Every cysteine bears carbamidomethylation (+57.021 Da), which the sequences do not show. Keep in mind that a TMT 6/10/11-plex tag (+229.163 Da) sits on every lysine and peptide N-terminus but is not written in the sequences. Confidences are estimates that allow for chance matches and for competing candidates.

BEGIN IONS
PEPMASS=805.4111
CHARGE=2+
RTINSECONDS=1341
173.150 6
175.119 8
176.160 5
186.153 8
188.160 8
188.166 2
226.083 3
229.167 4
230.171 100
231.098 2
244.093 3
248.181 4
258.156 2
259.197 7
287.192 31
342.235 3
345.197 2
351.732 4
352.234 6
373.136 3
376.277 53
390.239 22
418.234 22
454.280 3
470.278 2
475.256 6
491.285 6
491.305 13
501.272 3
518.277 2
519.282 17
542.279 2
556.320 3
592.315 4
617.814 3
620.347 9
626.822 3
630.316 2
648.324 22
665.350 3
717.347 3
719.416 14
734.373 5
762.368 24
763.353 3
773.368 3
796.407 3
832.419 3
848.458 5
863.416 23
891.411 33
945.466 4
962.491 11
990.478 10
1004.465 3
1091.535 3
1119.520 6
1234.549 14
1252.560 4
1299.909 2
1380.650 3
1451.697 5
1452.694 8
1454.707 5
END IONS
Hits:
* GMTENEVEDK (confident, 99%)
Mods: only the fixed ones | Molecular formula: C61[13C]8H114N14[15N]2O25S | Calculated monoisotopic mass: 1608.8071 Da | Share of listed intensity explained: 76% | Stretches of unproven order: none
Labelled peaks:
226.08: internal EN-18
230.17: whole tag
231.10: internal TE
244.09: internal EN
259.20: a1
287.19: b1
373.14: internal ENE
376.28: y1
390.24: a2
418.23: b2
491.29: a3
491.31: y2
501.27: b3-18
519.28: b3
620.35: y3
630.32: b4-18
648.32: b4
719.42: y4
734.37: a5
762.37: b5
796.41: prec-18^2
848.46: y5
863.42: a6
891.41: b6
945.47: y6-17
990.48: b7
1091.54: y7
1119.52: b8
1234.55: b9

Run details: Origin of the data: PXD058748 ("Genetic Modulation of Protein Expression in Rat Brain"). Sample origin: Rattus norvegicus. The sample: material: whole brain. The enzyme used for digestion was trypsin. Instrument and fragmentation method: Orbitrap Fusion, HCD.